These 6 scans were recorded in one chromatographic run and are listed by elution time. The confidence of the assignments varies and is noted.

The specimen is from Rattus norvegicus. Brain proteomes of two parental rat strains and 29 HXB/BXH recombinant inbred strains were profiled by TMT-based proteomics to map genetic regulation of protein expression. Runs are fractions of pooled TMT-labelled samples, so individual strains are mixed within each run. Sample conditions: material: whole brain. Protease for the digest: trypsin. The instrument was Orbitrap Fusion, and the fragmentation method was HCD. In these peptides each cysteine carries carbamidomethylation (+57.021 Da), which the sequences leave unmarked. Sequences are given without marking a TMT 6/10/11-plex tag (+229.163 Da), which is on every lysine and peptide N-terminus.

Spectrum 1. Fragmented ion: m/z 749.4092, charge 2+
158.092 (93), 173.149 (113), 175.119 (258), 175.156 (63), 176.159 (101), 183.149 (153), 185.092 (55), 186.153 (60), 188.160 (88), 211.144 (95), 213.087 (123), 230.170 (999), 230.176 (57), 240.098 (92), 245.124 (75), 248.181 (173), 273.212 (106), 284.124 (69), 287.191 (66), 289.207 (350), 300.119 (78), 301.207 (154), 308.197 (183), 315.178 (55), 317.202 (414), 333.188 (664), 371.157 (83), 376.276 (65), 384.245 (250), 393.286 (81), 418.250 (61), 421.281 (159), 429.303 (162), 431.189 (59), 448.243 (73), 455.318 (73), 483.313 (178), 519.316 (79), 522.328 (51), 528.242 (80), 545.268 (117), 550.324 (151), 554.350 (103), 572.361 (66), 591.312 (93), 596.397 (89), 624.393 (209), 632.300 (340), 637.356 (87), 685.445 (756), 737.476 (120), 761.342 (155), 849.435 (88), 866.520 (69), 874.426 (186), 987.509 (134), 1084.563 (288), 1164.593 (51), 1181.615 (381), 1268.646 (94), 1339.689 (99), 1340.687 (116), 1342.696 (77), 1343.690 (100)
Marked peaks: 175.119 y1, 333.188 y3, 545.268 y5, 632.300 y6, 761.342 y7, 874.426 y8, 987.509 y9, 1084.563 y10, 1181.615 y11, 591.312 y11²⁺, 317.202 b1, 624.393 b4, 737.476 b5, 866.520 b6, 158.092 y1-NH3, 245.124 y2-NH3, 315.178 y3-H2O, 431.189 y4-NH3, 528.242 y5-NH3, 1164.593 y11-NH3, 289.207 a1, 483.313 a3, 596.397 a4, 183.149 PL-CO internal, 185.092 SP internal, 211.144 PL internal, 213.087 PD internal, 284.124 PDA internal, 300.119 SPD internal, 308.197 PPL internal, 371.157 SPDA internal, 421.281 PPLL internal, 550.324 PPLLE internal, 637.356 PPLLES internal, 230.170 cleaved tag
Peptide candidates:
1. SPPLLESPDASR, 99%
Order not shown by the fragments: P8-D9, A10-S11

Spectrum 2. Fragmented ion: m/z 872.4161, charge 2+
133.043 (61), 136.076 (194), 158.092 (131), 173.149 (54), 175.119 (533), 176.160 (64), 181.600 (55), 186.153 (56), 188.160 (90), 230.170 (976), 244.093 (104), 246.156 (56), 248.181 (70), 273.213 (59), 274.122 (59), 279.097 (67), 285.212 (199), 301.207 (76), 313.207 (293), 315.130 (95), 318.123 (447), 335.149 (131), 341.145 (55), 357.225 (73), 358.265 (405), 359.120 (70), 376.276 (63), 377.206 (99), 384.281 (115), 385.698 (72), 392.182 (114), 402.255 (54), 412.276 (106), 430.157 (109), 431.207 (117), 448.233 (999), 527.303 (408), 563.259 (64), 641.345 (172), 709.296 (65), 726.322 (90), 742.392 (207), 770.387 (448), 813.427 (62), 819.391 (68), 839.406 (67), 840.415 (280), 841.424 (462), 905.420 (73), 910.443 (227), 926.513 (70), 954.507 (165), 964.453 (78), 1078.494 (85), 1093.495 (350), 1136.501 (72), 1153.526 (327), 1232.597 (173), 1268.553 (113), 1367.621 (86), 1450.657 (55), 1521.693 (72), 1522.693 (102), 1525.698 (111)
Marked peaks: 175.119 y1, 335.149 y2, 448.233 y3, 563.259 y4, 726.322 y5, 839.406 y6, 910.443 y7, 1153.526 y9, 1268.553 y10, 1367.621 y11, 377.206 b1, 905.420 b6, 158.092 y1-NH3, 318.123 y2-NH3, 431.207 y3-NH3, 709.296 y5-NH3, 1136.501 y9-NH3, 412.276 b2-CH4SO, 527.303 b3-CH4SO, 641.345 b4-CH4SO, 770.387 b5-CH4SO, 841.424 b6-CH4SO, 954.507 b7-CH4SO, 1232.597 b9-CH4SO, 840.415 precursor-CH4SO²⁺, 315.130 NEA internal, 359.120 DNE internal, 392.182 IYD internal, 430.157 DNEA internal, 133.043 imm C(cam), 136.076 imm Y, 230.170 cleaved tag
Peptide candidates:
1. M[+15.9949]VDNEAIYDICR, 99%
Order not shown by the fragments: N4-E5

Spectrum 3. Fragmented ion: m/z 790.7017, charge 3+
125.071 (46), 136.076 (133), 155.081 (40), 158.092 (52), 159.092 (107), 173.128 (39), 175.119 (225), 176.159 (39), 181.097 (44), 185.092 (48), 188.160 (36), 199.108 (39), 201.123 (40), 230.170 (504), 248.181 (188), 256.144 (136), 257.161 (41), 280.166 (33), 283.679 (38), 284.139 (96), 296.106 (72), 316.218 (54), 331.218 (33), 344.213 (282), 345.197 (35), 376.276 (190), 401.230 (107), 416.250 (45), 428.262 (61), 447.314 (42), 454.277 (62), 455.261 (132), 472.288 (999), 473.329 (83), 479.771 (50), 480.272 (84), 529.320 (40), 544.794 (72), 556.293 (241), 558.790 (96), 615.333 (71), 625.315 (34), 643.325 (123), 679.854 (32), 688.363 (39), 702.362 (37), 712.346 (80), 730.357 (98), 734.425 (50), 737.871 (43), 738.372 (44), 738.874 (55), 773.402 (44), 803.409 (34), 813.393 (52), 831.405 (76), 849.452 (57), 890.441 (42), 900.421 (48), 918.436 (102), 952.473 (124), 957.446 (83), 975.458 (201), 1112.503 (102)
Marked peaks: 175.119 y1, 472.288 y4, 688.363 y6, 952.473 y8, 1112.503 y9, 344.213 b1, 556.293 b3, 643.325 b4, 730.357 b5, 831.405 b6, 918.436 b7, 975.458 b8, 158.092 y1-NH3, 257.161 y2-NH3, 454.277 y4-H2O, 455.261 y4-NH3, 625.315 b4-H2O, 712.346 b5-H2O, 813.393 b6-H2O, 900.421 b7-H2O, 957.446 b8-H2O, 316.218 a1, 615.333 a4, 702.362 a5, 803.409 a6, 890.441 a7, 155.081 GP internal, 173.128 TV-CO internal, 181.097 PT-H2O internal, 199.108 PT internal, 201.123 TV internal, 256.144 PW-CO internal, 284.139 PW internal, 136.076 imm Y, 159.092 imm W, 230.170 cleaved tag
Peptide candidates:
1. NPDSSTSGPWCYTTDPTVR, 99%
Order not shown by the fragments: P2-D3, P9-W10, Y12-T13, T14-D15, P16-V18

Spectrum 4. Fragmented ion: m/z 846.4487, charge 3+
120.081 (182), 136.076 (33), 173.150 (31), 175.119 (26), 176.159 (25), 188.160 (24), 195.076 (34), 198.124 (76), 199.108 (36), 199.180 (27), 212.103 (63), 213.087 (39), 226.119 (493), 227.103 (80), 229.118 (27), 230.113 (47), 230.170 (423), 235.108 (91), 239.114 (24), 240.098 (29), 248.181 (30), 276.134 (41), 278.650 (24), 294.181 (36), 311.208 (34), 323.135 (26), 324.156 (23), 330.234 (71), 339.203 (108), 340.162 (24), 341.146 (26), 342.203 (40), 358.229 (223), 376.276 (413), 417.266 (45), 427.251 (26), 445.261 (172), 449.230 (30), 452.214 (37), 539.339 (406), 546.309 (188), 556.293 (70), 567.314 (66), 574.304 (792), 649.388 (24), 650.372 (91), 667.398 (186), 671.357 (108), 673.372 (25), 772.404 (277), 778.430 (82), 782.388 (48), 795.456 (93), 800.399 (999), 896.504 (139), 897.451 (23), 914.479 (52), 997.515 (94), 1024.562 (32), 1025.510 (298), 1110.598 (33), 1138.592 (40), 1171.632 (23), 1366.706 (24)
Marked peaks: 376.276 y1, 539.339 y2, 667.398 y3, 795.456 y4, 896.504 y5, 1024.562 y6, 1171.632 y7, 358.229 b1, 445.261 b2, 574.304 b3, 671.357 b4, 800.399 b5, 897.451 b6, 1025.510 b7, 1138.592 b8, 1366.706 b10, 649.388 y3-H2O, 650.372 y3-NH3, 778.430 y4-NH3, 427.251 b2-H2O, 556.293 b3-H2O, 782.388 b5-H2O, 330.234 a1, 417.266 a2, 546.309 a3, 772.404 a5, 997.515 a7, 1110.598 a8, 198.124 PQ-CO internal, 199.108 EP-CO internal, 212.103 QT-H2O internal, 226.119 PQ internal, 227.103 EP internal, 229.118 LD internal, 230.113 QT internal, 276.134 FQ internal, 324.156 PEP internal, 339.203 PQI internal, 342.203 ILD internal, 452.214 PEPQ internal, 567.314 PQILD internal, 120.081 imm F, 136.076 imm Y, 230.170 cleaved tag
Peptide candidates:
1. QSEPEPQILDFQTQQYK, 99%
Order not shown by the fragments: L9-D10

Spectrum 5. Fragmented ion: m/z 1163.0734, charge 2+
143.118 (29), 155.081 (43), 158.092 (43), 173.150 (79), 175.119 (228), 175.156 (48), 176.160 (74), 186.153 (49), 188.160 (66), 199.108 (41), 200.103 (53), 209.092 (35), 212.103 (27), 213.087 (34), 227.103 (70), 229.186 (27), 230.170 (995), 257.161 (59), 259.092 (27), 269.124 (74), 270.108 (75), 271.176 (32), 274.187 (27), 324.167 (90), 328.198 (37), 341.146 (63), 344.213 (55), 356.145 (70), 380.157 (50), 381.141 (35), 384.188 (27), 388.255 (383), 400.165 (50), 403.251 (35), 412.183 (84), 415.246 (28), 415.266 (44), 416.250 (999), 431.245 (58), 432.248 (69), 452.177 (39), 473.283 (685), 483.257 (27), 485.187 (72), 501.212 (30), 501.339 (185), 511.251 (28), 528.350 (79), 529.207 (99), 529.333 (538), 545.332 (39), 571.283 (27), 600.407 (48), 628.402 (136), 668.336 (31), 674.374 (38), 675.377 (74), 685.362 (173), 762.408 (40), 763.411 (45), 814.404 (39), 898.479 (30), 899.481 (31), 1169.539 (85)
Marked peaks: 175.119 y1, 274.187 y2, 473.283 y5, 685.362 y7, 814.404 y8, 1169.539 y11, 416.250 b1, 529.333 b2, 628.402 b3, 158.092 y1-NH3, 257.161 y2-NH3, 328.198 y3-NH3, 571.283 y6-NH3, 668.336 y7-NH3, 388.255 a1, 501.339 a2, 600.407 a3, 155.081 PG internal, 199.108 EP-CO internal, 200.103 GAA internal, 209.092 EP-H2O internal, 212.103 PGG internal, 213.087 PD internal, 227.103 EP internal, 259.092 EE internal, 269.124 PGGG internal, 270.108 PDG internal, 341.146 PDGA internal, 356.145 EPE internal, 400.165 PGGGM internal, 412.183 PDGAA internal, 485.187 EPEE internal, 511.251 PDGAAV internal, 529.207 PGGGME internal, 230.170 cleaved tag
Peptide candidates:
1. WIVPGGGMEPEEEPDGAAVR, 90%
Order not shown by the fragments: P4-E9, P10-E12, P14-D15, G16-A18

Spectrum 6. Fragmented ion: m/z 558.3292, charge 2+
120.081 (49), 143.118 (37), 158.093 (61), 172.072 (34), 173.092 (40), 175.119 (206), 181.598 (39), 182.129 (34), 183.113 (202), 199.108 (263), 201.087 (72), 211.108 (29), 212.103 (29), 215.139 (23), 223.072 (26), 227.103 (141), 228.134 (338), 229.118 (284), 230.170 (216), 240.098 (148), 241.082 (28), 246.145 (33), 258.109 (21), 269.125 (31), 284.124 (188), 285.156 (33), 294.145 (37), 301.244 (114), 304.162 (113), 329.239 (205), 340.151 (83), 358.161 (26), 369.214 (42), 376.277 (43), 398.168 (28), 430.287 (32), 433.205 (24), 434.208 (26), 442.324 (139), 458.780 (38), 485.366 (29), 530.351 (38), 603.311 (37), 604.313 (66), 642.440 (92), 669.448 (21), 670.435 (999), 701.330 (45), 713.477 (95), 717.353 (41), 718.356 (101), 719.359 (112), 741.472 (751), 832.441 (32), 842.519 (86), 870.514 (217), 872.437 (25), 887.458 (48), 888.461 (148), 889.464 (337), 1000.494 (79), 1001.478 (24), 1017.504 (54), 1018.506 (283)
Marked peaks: 246.145 y2, 329.239 b1, 442.324 b2, 670.435 b4, 741.472 b5, 870.514 b6, 228.134 y2-H2O, 229.118 y2-NH3, 358.161 y3-NH3, 301.244 a1, 642.440 a4, 713.477 a5, 842.519 a6, 230.170 cleaved tag
Peptide candidates:
1. VLDLAEQV, 50%
2. something unlisted, 50%